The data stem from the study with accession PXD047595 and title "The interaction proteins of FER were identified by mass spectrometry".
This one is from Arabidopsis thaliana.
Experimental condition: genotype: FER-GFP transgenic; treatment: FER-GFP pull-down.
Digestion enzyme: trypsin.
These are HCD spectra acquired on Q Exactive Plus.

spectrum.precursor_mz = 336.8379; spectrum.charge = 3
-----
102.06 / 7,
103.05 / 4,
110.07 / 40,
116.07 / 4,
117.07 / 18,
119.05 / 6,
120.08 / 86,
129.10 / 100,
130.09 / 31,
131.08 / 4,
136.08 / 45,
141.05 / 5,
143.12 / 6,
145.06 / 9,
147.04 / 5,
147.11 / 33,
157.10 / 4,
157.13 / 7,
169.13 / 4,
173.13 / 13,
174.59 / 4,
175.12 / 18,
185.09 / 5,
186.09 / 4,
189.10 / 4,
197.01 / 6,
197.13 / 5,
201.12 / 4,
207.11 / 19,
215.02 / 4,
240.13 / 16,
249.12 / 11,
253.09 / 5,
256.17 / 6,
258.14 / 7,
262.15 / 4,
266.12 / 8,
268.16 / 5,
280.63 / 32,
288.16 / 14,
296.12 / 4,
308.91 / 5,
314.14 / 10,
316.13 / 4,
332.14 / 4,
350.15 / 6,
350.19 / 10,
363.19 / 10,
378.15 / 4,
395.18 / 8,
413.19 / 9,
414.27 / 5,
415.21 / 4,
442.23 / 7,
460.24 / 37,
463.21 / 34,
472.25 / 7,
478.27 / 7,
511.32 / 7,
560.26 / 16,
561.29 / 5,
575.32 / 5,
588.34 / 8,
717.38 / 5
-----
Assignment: GSFEKPSEK
Est. probability: 99%
Chemical formula: C44H69N11O16
Precursor mass error: -0.5 ppm
Annotation:
147.11 y1 +K
363.19 y3 +SE
460.24 y4 +P
588.34 y5 +K
717.38 y6 +E
145.06 b2 +GS
129.10 y1-H2O
130.09 y1-NH3
258.14 y2-H2O
442.23 y4-H2O
350.19 y6-H2O^2+
117.07 a2
296.12 PSE-H2O internal
314.14 PSE internal
102.06 imm(E)
120.08 imm(F)